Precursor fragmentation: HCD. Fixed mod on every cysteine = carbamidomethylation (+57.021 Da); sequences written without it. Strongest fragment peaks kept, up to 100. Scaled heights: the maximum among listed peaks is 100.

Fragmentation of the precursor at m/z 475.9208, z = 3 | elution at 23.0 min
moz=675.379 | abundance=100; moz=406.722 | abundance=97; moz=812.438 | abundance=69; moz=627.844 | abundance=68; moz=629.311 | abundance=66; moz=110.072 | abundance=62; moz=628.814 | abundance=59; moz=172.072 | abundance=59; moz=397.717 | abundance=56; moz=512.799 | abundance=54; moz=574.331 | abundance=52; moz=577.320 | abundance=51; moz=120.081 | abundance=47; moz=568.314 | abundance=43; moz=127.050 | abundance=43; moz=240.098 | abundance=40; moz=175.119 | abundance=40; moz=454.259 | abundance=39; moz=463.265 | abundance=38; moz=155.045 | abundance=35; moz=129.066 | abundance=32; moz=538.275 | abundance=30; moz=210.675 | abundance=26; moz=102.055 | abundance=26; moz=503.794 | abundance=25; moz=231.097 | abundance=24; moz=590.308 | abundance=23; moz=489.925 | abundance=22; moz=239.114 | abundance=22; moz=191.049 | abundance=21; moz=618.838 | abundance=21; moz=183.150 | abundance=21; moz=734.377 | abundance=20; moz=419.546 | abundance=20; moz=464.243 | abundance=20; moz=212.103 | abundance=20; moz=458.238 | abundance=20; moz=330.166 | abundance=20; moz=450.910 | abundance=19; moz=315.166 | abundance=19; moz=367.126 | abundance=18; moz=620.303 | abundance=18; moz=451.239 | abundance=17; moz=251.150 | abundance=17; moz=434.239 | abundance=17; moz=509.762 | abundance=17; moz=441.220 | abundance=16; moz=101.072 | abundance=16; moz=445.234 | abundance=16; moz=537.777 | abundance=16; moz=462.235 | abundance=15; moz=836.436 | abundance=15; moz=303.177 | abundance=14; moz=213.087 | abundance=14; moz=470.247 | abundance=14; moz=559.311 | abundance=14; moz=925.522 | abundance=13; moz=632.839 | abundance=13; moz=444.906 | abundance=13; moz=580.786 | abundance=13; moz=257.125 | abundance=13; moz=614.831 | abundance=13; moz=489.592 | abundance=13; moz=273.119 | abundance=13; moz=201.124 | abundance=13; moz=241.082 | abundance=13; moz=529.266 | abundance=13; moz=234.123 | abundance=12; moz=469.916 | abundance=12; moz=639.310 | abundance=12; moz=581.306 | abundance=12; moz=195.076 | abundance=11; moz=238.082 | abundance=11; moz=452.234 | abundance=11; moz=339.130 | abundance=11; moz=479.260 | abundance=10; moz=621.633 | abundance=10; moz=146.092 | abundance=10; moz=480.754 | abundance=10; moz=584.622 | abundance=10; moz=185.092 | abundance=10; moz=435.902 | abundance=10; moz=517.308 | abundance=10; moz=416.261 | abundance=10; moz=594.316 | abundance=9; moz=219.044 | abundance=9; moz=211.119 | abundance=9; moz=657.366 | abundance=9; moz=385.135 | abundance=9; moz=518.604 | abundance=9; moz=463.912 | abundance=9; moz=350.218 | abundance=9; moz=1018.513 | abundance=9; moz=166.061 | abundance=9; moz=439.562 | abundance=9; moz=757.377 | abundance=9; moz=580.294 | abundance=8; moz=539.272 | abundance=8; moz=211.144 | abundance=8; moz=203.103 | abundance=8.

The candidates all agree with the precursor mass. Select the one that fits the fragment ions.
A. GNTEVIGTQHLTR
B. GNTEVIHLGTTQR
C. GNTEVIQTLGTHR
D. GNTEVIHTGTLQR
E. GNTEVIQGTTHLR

It's D: GNTEVIHTGTLQR. Looking at matched b and y ions, we get 10 for A, 12 for B, 11 for C, 15 for D and 10 for E.

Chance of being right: 99%
Explained peaks: [(101.072, "immonium Q"), (102.055, "immonium E"), (110.072, "immonium H"), (155.045, "b2-17"), (172.072, "b2"), (175.119, "y1"), (203.103, "internal TE-28"), (211.119, "internal HT-28"), (213.087, "internal TE-18"), (231.097, "internal TE"), (239.114, "internal HT"), (251.150, "internal IH"), (273.119, "b3"), (303.177, "y2"), (330.166, "internal TEV"), (350.218, "internal VIH"), (385.135, "b4-17"), (397.717, "y7-18^2"), (406.722, "y7^2"), (416.261, "y3"), (454.259, "y8-18^2"), (463.265, "y8^2"), (469.916, "prec-18^3"), (470.247, "prec-17^3"), (479.260, "internal EVIH"), (503.794, "y9-18^2"), (512.799, "y9^2"), (517.308, "y4"), (568.314, "y10-18^2"), (574.331, "y5"), (577.320, "y10^2"), (618.838, "y11-18^2"), (627.844, "y11^2"), (657.366, "y6-18"), (675.379, "y6"), (812.438, "y7"), (925.522, "y8")]